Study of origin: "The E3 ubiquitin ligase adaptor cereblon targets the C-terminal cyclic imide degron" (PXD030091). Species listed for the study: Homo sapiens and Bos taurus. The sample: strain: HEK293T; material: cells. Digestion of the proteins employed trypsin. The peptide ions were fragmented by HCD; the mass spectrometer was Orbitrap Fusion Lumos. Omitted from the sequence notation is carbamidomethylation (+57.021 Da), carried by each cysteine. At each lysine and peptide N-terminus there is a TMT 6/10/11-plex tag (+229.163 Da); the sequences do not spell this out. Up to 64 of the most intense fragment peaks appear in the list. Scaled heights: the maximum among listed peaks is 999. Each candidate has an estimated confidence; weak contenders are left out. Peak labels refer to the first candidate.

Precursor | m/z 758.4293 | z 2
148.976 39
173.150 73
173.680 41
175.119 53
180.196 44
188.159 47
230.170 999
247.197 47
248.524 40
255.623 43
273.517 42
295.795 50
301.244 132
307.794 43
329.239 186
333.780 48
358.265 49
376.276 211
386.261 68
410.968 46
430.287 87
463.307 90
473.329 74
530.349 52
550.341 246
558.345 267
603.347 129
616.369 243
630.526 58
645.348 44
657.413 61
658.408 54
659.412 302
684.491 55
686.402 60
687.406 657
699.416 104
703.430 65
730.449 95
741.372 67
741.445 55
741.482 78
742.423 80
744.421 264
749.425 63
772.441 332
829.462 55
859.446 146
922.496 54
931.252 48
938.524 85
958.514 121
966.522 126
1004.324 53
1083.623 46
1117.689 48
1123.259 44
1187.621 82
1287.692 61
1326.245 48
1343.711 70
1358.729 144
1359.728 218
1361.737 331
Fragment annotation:
230.170  intact tag
687.406  y_4
772.441  b_5
558.345  b_3
744.421  y_5
550.341  y_3
376.276  y_1
329.239  b_1
859.446  y_6
301.244  a_1
966.522  b_7
958.514  y_7
463.307  y_2
430.287  b_2
938.524  a_7
1187.621  y_9
749.425  precursor-H2O^2
657.413  b_4
829.462  b_6
530.349  a_3
358.265  y_1-H2O
First choice: VTQVDGHSSK
P(correct): 99%
Chemical formula: C59[13C]8H112N16[15N]2O21; Calculated mass: 1514.8459 Da; Share of listed intensity explained: 56%; Protein's organism: Homo sapiens; Residues whose order the peaks leave open: none